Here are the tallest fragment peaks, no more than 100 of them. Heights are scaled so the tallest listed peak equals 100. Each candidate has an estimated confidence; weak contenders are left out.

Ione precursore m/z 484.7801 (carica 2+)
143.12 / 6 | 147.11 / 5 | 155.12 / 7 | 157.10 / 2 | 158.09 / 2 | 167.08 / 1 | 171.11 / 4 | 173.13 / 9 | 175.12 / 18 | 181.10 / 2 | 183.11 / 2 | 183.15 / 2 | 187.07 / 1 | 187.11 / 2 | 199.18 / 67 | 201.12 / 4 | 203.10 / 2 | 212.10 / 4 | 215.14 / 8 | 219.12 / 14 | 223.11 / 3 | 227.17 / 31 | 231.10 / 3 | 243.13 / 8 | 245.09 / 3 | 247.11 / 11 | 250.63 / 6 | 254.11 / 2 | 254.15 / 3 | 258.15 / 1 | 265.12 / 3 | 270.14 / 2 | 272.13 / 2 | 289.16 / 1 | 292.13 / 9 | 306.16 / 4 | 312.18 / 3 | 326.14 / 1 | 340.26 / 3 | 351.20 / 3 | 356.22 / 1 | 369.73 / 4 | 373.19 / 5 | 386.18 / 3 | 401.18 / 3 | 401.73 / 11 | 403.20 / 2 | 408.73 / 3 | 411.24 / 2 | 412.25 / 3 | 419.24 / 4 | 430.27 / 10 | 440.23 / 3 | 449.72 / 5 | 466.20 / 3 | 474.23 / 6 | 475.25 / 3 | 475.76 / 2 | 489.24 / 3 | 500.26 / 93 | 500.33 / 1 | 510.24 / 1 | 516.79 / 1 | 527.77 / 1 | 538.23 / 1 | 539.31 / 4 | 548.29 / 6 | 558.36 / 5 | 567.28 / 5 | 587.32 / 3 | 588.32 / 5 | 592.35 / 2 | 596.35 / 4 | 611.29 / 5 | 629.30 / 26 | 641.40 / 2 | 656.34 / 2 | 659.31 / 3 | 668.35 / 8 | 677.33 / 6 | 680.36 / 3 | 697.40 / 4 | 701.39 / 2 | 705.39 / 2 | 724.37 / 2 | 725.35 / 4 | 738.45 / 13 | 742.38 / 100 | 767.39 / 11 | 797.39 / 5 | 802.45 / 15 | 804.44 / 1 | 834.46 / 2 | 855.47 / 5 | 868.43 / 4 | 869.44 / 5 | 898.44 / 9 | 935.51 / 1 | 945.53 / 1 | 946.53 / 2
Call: IIELPNNR
Match probability: 0.99
Monoisotopic mass: 967.5451 Da | Mass error: +0.6 ppm | Share of listed intensity explained: 50% | Bond coverage: 7 of 7 | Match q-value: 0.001 | Source protein: Apoptotic protease-activating factor 1 (Apaf1, Q9EPV5) | Location: 987-994 | Observed mass: 967.546 Da
Ions assigned:
- 158.09: y1-NH3
- 175.12: y1
- 199.18: a2
- 212.10: int. PN
- 215.14: int. IE-CO
- 227.17: b2
- 243.13: int. IE
- 250.63: y4^2+
- 272.13: y2-NH3
- 289.16: y2
- 326.14: int. PNN
- 356.22: b3
- 386.18: y3-NH3
- 403.20: y3
- 500.26: y4
- 724.37: y6-H2O
- 725.35: y6-NH3
- 742.38: y6
- 855.47: y7

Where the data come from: Origin (species): Rattus norvegicus. Conditions of this sample: material: beta cell line (insulinoma cells); extract: anti-FLAG co-immunoprecipitate, on-bead tryptic digest. The peptides come from proteins digested with trypsin. Acquisition details: instrument Q Exactive, fragmentation HCD.